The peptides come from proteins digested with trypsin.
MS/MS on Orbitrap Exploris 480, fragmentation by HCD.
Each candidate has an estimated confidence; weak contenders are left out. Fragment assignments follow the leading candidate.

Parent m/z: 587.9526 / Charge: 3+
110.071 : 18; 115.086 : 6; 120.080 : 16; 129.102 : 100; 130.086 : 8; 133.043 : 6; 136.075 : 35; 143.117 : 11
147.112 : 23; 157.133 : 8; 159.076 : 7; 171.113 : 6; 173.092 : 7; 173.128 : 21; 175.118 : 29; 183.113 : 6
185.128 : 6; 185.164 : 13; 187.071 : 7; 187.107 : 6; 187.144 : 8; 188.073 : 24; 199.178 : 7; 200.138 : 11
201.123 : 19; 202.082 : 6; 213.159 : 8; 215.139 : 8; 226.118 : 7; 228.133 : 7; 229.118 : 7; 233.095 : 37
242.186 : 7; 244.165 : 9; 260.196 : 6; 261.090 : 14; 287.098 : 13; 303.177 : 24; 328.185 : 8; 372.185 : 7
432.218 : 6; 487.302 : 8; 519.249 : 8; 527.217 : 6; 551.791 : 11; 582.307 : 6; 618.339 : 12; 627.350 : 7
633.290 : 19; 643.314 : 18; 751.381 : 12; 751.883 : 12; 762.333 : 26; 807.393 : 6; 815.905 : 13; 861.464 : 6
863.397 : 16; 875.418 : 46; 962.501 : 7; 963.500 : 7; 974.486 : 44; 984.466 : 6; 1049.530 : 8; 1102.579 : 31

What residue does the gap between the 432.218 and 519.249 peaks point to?
The observed gap, 87.031, agrees with the residue mass of serine (S), 87.032.

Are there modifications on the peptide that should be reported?
No reportable modification.

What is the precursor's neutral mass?
The m/z less the proton mass (1.00728), all multiplied by 3, is 1760.836 Da.

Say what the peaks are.
y1 +R: 175.118
y3 +GA: 303.177
y4 +E: 432.218
y5 +S: 519.249
y6 +N: 633.290
y7 +E: 762.333
y8 +I: 875.418
y9 +V: 974.486
y10 +K: 1102.579
y10^2: 551.791
y14^2: 751.381
y15^2 +E: 815.905
b2 +ME: 261.090
y15-17^2: 807.393
a2: 233.095
GDN internal: 287.098
y14^2 M+1: 751.883

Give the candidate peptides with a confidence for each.
MEGDNIKVIENSEGAR (99%)

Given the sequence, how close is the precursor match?
-0.2 ppm, based on a calculated m/z of 587.9527.

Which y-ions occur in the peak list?
y1, y3, y4, y5, y6, y7, y8, y9, y10, y14 and y15.